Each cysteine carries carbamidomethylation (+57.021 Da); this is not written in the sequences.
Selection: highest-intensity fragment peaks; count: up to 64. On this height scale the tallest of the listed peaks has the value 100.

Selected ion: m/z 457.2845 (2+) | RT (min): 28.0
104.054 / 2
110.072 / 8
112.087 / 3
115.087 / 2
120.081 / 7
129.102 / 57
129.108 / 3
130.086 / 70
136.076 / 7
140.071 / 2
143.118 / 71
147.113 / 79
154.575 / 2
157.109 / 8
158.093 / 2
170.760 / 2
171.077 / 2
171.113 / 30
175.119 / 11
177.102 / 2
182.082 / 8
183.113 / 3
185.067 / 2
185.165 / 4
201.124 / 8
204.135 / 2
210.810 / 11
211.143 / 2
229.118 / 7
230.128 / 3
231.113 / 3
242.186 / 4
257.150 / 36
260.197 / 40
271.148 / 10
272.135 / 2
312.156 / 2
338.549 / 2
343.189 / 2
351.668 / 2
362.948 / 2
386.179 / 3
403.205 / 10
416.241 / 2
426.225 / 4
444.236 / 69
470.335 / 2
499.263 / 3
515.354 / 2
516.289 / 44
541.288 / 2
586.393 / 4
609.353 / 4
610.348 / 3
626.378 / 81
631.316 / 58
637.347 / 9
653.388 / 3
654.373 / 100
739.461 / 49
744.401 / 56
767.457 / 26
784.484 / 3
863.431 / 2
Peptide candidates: {"RWTPIIK": "probable, 95%"}
Modifications: none; Formula: C44H72N12O9; Mass error: -0.1 ppm; Cleavages seen: 5 of 6; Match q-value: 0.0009; Protein match: Syntaxin-binding protein 1 (STXBP1, P61764); Position in protein: 477-483; Organism: Homo sapiens; Termini: one end was not made by the enzyme
Interpreted peaks: imm(R-NH3) (112.087); y1-H2O (129.102); y1-NH3 (130.086); y1 (147.113); internal-PI (211.143); y2-H2O (242.186); y2 (260.197); b4++ (271.148); b2 (343.189); a3 (416.241); b3-H2O (426.225); b3 (444.236); y4 (470.335); b4 (541.288); a5 (626.378); b5-NH3 (637.347); b5 (654.373); a6 (739.461); b6 (767.457)

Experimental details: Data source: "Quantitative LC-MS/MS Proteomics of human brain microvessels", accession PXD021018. Sample organism: Homo sapiens. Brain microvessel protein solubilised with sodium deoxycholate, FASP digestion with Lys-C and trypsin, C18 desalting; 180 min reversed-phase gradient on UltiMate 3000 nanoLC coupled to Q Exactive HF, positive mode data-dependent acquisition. Recorded for this sample: material: brain microvessels; extract: tryptic peptides (FASP). Digestion of the proteins employed trypsin. Mass spectrometer: Q Exactive HF. Fragmentation method: HCD.